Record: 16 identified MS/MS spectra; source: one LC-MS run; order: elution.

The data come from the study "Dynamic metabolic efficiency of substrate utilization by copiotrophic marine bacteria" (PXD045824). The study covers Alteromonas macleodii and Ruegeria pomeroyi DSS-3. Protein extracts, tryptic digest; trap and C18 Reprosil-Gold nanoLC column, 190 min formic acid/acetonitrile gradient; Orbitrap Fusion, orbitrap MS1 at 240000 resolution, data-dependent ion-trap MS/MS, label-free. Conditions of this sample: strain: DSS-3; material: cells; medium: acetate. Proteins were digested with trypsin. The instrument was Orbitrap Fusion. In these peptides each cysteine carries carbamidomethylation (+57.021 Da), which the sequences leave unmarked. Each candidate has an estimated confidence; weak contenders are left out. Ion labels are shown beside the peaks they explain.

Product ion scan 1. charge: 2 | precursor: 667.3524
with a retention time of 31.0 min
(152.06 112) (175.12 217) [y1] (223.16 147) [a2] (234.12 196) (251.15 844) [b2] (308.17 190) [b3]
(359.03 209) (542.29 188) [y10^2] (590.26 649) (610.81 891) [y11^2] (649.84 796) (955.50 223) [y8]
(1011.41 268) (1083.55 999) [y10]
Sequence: LHGATHQVVTDR, probability 90%
Formula: C56H92N20O18
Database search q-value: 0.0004
Protein: UDP-N-acetylglucosamine 1-carboxyvinyltransferase (murA, Q5LL90)
Location: 224-235

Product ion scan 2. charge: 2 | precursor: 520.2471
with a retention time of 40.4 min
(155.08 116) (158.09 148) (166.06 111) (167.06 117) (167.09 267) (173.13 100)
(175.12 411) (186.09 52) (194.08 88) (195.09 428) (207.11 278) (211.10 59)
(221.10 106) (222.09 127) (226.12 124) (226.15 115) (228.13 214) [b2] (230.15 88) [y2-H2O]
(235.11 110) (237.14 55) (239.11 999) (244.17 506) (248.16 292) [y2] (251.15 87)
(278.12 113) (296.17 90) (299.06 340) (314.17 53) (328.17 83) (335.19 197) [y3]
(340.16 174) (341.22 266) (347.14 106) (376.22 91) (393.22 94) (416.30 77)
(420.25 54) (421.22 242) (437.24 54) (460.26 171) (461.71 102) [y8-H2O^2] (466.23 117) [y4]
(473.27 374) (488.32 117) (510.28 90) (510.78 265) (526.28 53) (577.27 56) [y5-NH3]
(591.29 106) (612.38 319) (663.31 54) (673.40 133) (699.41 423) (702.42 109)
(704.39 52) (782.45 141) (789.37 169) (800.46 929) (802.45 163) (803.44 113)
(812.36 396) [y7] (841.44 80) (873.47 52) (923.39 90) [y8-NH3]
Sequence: VQSMQMSTK, probability 90%
Formula: C41H74N12O15S2
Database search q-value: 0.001
Protein: Xanthine dehydrogenase family protein, small/large subunits (SPO0830, Q5LV72)
Location: 434-442
Probably co-isolated: M[+15.9949]KLHELSDNPGATK (3+), giving y4 376.22, y5 473.27, b4 526.28, y8 789.37

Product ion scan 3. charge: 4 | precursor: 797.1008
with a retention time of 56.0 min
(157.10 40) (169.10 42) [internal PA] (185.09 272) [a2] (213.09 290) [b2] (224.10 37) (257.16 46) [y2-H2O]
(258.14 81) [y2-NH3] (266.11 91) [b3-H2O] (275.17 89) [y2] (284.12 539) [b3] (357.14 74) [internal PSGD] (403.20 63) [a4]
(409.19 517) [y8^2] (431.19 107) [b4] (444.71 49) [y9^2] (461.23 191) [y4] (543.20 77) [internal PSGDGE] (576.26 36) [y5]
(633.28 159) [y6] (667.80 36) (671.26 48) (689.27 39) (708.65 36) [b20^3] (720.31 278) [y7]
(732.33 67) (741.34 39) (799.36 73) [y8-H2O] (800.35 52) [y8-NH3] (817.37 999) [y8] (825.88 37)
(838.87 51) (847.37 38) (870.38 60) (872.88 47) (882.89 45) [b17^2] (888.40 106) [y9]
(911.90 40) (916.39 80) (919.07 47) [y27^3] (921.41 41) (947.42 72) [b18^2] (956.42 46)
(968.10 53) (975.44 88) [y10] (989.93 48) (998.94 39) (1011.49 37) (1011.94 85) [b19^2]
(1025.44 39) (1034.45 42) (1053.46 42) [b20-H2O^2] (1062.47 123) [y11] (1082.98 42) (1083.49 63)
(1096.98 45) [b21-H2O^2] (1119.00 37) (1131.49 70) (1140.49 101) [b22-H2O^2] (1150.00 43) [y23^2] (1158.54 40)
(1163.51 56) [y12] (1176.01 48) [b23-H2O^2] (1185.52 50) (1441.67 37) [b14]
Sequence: DPAFGENRPVTGAEHGEEETSSAPSGDGEQK, probability 99%
Formula: C130H197N39O55
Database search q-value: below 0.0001
Protein: ATP-dependent Clp protease, ATP-binding subunit ClpA (clpA, Q5LNN4)
Location: 147-177

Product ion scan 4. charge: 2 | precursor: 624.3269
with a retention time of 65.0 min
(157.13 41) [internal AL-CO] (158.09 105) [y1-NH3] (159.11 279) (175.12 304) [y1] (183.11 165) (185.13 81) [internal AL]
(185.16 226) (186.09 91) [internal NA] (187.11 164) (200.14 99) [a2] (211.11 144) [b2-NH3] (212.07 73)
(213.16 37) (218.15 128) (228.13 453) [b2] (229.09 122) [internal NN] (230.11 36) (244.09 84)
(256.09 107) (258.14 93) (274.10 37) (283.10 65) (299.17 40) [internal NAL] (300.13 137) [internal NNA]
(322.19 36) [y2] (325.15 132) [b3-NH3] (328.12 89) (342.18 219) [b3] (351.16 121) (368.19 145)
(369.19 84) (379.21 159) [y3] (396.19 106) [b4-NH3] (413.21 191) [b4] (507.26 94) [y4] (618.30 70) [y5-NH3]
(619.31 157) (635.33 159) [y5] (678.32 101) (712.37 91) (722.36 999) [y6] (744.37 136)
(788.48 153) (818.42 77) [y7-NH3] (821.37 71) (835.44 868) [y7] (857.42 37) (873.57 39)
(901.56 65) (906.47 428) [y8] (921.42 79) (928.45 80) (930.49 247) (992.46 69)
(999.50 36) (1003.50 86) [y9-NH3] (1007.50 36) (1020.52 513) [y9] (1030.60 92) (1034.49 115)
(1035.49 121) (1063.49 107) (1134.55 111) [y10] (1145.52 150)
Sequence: LNNALSQQGFR, probability 99%
Formula: C53H86N18O17
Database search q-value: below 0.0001
Protein: Aspartate/glutamate leucyltransferase (bpt, Q5LQC3)
Location: 42-52
Probably co-isolated: SVAAGMNPM[+15.9949]DLK (2+), giving b2 187.11, b3 258.14, y5 619.31, y8 921.42, y10 1063.49

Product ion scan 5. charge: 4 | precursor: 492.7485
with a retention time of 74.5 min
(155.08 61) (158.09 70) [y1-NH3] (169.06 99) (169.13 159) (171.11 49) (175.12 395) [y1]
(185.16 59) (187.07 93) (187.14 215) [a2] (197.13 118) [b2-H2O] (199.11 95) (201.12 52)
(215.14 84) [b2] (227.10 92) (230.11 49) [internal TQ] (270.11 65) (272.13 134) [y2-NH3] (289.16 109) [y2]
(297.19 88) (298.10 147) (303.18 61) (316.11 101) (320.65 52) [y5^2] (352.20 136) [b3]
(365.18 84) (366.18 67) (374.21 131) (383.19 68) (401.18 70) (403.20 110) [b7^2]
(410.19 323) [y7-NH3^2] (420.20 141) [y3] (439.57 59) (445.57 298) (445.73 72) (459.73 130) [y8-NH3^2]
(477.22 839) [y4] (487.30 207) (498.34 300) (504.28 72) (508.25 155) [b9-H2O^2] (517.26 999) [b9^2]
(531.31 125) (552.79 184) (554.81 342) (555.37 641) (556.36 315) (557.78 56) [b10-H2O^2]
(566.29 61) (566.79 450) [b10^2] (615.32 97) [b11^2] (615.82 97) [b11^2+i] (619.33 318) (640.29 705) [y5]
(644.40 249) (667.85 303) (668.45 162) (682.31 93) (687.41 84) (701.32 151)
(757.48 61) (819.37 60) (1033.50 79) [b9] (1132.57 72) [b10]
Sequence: TLHSTQHLDVPVYGMNR, probability 99%
Formula: C85H134N26O26S
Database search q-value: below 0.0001
Protein: NAD kinase (nadK, Q5LPA9)
Location: 49-65

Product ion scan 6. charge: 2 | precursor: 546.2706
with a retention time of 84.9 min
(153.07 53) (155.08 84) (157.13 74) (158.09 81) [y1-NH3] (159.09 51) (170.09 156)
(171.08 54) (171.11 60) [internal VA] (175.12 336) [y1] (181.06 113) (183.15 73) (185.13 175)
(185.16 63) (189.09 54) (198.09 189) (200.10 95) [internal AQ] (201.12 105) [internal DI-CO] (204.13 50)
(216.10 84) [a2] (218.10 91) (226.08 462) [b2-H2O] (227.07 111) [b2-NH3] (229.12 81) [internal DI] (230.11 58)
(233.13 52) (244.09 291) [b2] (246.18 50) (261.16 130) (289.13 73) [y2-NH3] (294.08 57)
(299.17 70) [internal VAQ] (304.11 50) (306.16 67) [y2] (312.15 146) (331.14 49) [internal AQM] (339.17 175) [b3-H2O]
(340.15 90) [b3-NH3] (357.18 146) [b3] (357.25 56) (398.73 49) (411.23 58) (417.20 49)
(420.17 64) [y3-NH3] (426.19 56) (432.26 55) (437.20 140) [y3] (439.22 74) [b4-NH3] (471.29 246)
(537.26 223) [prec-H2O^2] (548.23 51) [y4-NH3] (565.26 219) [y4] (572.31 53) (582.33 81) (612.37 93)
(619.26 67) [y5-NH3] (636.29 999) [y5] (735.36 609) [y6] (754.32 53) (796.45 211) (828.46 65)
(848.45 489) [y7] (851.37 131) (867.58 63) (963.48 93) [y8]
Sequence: QDIVAQMMR, probability 99%
Formula: C44H78N14O14S2
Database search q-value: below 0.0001
Protein: NADH-quinone oxidoreductase subunit J (nuoJ, Q5LPT2)
Location: 175-183

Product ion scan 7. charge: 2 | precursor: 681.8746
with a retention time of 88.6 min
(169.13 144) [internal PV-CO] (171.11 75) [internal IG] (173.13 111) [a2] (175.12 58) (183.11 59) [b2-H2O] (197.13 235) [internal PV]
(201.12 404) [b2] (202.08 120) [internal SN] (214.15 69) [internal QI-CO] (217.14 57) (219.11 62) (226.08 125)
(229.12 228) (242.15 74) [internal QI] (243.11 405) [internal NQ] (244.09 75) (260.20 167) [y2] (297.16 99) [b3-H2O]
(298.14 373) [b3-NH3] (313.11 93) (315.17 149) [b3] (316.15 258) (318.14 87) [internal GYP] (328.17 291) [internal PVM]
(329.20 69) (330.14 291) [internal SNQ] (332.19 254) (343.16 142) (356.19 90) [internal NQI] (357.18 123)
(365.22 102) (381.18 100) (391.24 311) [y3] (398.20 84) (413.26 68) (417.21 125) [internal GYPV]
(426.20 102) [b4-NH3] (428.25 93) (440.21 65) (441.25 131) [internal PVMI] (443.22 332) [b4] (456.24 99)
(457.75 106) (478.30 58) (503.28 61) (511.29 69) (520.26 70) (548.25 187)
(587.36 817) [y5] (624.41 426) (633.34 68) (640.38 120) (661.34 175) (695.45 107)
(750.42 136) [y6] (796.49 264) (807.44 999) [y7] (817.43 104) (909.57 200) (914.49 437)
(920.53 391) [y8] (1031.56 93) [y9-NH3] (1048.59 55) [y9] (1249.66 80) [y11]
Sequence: ISNQIGYPVMIK, probability 99%
Formula: C62H103N15O17S
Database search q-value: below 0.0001
Protein: Propionyl-CoA carboxylase alpha chain (pccA, Q5LUF3)
Location: 147-158

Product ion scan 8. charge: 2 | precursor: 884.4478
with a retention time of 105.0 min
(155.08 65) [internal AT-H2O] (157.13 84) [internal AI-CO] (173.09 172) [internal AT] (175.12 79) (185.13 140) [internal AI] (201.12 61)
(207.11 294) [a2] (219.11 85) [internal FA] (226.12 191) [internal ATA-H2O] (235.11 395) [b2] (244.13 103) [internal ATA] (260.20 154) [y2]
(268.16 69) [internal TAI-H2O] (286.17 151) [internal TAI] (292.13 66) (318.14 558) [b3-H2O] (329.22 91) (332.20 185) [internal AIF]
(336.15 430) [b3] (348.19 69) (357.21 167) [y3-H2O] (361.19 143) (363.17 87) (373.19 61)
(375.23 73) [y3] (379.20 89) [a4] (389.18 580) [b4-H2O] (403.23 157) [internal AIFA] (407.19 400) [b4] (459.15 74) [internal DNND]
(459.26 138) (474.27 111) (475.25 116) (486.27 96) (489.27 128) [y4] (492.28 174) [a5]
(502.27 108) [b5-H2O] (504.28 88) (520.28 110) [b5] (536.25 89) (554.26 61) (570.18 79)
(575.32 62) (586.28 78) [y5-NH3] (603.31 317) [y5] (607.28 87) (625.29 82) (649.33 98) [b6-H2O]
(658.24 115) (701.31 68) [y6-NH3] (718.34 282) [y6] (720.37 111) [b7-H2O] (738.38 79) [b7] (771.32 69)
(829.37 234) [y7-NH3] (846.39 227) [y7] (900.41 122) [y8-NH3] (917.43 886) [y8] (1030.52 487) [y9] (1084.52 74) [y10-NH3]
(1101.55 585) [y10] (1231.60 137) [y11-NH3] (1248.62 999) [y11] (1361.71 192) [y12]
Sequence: YATAIFAIAQDNNDLK, probability 99%
Formula: C79H122N20O26
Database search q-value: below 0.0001
Protein: ATP synthase subunit delta (atpH, Q5LNN8)
Location: 15-30

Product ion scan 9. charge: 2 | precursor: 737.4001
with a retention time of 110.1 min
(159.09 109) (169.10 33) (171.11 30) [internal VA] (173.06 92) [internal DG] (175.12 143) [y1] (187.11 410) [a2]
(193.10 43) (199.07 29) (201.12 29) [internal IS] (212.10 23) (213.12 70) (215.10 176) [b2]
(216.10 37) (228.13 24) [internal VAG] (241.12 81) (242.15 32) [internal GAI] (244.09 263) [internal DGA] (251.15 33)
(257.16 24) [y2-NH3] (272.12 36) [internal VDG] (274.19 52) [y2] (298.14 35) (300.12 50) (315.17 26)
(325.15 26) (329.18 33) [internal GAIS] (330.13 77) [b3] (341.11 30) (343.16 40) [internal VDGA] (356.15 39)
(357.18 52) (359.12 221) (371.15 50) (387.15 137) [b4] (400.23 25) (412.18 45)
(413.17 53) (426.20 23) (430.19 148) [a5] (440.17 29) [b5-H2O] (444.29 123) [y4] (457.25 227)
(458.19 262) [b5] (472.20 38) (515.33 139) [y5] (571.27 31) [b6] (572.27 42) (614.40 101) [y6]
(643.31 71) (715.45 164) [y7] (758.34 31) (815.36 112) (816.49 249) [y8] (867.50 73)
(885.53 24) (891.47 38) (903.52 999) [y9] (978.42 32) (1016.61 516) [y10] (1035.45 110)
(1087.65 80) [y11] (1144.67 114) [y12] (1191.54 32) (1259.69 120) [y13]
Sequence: DVDGAISTTVAGIVR, probability 99%
Formula: C62H108N18O23
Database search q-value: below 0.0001
Protein: SPFH domain/band 7 family protein (SPO2617, Q5LQ79)
Location: 114-128

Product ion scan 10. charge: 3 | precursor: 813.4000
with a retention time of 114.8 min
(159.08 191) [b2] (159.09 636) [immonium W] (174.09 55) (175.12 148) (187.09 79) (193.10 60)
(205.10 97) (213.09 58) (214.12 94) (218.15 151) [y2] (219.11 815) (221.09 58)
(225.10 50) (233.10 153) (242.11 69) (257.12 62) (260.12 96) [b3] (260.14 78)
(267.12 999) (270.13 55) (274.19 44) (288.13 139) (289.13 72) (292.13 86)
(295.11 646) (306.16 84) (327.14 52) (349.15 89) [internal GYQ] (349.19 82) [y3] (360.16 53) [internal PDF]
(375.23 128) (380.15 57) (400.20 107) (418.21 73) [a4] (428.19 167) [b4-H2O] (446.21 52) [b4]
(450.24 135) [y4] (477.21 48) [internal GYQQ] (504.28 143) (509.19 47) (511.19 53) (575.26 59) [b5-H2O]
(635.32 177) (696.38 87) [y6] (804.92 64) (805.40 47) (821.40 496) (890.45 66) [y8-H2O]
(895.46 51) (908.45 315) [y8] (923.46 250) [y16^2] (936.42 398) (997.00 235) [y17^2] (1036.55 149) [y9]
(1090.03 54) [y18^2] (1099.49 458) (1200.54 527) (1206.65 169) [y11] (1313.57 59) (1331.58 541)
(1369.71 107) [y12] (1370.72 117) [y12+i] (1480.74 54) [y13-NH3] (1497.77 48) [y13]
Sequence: TGTWFGYQQYGIKPDFVTMAK, probability 99%
Formula: C115H164N26O31S
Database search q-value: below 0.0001
Protein: Taurine--pyruvate aminotransferase (tpa, Q5LVM7)
Location: 273-293

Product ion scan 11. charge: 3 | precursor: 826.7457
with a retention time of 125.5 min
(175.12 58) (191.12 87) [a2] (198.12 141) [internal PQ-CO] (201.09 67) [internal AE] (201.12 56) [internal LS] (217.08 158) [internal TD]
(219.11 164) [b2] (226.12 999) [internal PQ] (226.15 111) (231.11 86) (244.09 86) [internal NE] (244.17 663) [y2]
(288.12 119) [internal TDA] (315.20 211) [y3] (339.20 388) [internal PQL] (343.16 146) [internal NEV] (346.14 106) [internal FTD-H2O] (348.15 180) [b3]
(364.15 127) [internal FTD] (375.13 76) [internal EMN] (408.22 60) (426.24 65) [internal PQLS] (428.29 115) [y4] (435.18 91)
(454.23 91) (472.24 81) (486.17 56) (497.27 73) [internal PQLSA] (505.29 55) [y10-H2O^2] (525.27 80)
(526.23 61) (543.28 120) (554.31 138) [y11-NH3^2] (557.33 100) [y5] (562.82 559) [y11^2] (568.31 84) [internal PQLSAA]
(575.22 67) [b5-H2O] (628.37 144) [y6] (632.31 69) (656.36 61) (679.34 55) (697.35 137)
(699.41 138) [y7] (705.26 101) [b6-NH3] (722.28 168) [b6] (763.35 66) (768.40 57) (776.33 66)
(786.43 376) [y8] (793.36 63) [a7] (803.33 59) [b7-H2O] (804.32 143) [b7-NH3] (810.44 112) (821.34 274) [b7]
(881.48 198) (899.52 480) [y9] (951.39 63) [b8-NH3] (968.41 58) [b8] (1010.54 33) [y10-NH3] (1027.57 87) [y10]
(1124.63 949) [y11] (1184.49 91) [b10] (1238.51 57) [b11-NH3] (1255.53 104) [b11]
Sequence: FAEMNEVFTDAVPQLSAAELAPK, probability 99%
Formula: C111H172N26O36S
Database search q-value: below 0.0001
Protein: Valine--tRNA ligase (valS, Q5LP30)
Location: 721-743

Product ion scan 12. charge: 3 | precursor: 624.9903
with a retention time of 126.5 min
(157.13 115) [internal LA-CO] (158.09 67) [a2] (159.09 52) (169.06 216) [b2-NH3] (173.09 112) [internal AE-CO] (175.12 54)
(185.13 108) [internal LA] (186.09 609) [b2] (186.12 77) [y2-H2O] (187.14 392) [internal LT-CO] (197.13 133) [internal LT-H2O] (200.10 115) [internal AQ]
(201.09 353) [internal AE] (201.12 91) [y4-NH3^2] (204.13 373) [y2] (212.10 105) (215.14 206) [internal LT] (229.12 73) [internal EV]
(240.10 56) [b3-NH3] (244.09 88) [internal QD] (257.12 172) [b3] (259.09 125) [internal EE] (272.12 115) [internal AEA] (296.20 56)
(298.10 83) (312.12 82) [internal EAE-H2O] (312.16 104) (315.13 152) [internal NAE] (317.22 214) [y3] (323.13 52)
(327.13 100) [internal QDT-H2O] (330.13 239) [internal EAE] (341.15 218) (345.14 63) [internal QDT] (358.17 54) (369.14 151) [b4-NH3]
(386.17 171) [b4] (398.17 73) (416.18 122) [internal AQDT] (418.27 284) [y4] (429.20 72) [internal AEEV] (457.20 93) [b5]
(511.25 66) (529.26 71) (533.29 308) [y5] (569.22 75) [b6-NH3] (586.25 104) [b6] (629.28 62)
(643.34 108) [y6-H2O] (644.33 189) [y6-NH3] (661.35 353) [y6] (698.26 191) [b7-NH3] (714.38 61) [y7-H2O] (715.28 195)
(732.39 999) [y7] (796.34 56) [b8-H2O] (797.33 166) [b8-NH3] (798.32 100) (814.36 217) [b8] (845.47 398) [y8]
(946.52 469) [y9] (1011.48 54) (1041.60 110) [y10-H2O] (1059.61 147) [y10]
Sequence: ANAEAEEVLTLAQDTLGK, probability 99%
Formula: C79H133N21O31
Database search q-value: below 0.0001
Protein: Universal stress protein family protein (SPO3527, Q5LMN6)
Location: 65-82

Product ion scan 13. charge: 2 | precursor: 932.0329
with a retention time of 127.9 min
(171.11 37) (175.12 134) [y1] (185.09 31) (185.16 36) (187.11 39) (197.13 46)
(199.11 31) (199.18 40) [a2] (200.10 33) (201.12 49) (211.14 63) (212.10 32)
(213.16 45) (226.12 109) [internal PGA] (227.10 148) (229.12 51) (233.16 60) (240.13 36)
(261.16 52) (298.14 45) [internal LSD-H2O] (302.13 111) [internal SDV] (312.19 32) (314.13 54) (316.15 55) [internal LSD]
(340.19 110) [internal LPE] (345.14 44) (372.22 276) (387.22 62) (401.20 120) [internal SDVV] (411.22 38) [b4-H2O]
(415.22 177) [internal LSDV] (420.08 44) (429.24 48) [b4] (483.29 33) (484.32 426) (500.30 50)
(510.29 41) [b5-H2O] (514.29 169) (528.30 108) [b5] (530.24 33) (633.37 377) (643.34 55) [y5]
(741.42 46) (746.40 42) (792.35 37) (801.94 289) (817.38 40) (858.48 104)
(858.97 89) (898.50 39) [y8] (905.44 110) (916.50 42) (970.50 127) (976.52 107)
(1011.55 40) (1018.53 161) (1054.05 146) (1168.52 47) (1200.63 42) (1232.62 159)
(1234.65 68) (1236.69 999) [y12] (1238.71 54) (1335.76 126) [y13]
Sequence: ILSDVVPGAIAALPEELR, probability 90%
Formula: C84H143N21O26
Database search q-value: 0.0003
Protein: UDP-N-acetylglucosamine--N-acetylmuramyl-(pentapeptide) pyrophosphoryl-undecaprenol N-acetylglucosamine transferase (murG, Q5LU63)
Location: 197-214

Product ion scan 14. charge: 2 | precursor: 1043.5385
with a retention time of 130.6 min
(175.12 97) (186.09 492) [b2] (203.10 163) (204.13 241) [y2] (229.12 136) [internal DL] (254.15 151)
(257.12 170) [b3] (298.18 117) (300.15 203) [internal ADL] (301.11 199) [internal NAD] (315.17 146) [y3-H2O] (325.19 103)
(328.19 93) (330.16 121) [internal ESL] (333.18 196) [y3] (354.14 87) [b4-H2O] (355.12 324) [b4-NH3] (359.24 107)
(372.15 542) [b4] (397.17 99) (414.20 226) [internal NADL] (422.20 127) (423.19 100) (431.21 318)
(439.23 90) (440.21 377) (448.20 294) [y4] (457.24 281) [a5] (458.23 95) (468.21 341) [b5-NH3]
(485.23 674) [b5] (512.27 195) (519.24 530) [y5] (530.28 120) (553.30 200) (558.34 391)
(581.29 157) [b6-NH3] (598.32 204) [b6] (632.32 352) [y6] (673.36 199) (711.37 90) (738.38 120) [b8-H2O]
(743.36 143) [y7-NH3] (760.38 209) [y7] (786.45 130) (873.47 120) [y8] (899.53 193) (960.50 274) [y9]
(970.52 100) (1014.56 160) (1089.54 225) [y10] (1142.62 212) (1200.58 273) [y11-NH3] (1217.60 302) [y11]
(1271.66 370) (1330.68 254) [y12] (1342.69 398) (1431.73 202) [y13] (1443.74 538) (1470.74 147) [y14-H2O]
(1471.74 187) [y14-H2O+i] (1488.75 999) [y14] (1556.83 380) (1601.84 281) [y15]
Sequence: ANADLIGTIQESLQIADEGK, probability 99%
Formula: C88H148N24O34
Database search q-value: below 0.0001
Protein: Tellurite resistance protein (SPO2986, Q5LP64)
Location: 336-355
Probably co-isolated: TTLDVLTAEQDLLDAQLAR (2+), giving y1 175.12, b2 203.10, y3 359.24, b4 431.21, b5 530.28, y5 558.34, y6 673.36, y7 786.45, y8 899.53, y9 1014.56, y10 1142.62, y11 1271.66, y12 1342.69, y13 1443.74, y14 1556.83

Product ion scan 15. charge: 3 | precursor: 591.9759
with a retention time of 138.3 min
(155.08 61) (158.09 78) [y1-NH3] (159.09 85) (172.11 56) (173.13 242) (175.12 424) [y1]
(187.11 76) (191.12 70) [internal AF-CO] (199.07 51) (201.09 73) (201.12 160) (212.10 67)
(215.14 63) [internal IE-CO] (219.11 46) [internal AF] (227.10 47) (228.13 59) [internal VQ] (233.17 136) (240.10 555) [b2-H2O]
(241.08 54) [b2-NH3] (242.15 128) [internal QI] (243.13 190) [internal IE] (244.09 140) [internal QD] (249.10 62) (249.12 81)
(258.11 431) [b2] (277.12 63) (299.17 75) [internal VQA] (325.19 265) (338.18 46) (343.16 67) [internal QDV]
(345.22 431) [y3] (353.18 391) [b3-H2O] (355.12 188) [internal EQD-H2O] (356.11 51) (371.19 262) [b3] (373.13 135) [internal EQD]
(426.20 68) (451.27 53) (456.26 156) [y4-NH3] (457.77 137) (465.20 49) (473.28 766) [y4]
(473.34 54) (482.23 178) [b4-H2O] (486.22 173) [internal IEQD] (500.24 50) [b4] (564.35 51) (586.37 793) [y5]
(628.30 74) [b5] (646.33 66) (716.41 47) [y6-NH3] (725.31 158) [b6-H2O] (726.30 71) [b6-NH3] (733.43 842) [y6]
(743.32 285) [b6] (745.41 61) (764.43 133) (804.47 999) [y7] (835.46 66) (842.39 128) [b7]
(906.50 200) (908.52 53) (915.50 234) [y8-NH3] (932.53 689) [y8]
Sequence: EQIEQDVQAFLQGLR, probability 99%
Formula: C77H124N22O26
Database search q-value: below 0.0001
Protein: PqqA binding protein (pqqD, Q5LTB3)
Location: 72-86

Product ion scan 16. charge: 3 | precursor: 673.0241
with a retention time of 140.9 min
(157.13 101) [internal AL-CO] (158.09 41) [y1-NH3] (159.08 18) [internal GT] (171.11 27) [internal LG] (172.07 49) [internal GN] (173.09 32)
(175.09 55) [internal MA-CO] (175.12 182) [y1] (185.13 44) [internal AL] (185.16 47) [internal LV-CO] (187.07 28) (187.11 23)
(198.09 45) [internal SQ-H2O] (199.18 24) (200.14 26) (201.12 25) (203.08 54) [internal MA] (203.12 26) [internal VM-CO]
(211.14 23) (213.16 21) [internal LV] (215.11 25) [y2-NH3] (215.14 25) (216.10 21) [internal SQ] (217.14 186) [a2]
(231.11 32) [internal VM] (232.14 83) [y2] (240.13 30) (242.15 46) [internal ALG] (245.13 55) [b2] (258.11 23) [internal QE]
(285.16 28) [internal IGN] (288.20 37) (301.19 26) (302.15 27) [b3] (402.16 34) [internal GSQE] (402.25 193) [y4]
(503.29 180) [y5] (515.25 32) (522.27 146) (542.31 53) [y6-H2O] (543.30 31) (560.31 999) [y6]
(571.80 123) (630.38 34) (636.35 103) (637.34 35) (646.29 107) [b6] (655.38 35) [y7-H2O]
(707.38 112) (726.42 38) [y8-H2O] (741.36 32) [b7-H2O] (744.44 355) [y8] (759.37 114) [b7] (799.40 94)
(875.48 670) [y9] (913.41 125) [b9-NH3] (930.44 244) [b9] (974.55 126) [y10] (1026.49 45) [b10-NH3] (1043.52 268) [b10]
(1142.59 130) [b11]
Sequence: MLGSQEIGNLVMALGTGIGR, probability 99%
Formula: C85H149N25O27S2
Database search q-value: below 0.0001
Protein: DNA gyrase subunit B (gyrB, Q5LWU8)
Location: 469-488